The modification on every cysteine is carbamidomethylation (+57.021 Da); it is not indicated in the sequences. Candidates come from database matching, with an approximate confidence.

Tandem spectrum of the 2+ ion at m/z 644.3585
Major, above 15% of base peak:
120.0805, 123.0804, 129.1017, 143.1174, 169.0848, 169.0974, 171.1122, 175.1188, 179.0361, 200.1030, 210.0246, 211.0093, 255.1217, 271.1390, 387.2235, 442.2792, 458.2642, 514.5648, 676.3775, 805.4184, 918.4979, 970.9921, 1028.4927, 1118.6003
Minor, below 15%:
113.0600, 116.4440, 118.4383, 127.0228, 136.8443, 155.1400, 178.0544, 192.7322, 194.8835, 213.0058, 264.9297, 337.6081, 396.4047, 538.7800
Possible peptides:
* VAAGALESFPVAR (99%)
Chemical formula: C58H94N16O17; Monoisotopic mass: 1286.6983 Da
Assignments:
120.08  imm(F)
143.12  a(2)
171.11  b(2)
175.12  y(1)
200.10  int. AAG
271.14  int. AAGA
442.28  y(4)
676.38  y(6)
805.42  y(7)
918.50  y(8)

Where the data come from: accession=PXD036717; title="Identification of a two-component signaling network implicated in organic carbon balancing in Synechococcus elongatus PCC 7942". The sample was taken from Synechococcus elongatus PCC 7942 = FACHB-805. Cleaved with trypsin. Analysis was carried out on Q Exactive. The peak lists were processed by MaxQuant, which moves fragments of known charge to their 1+ m/z.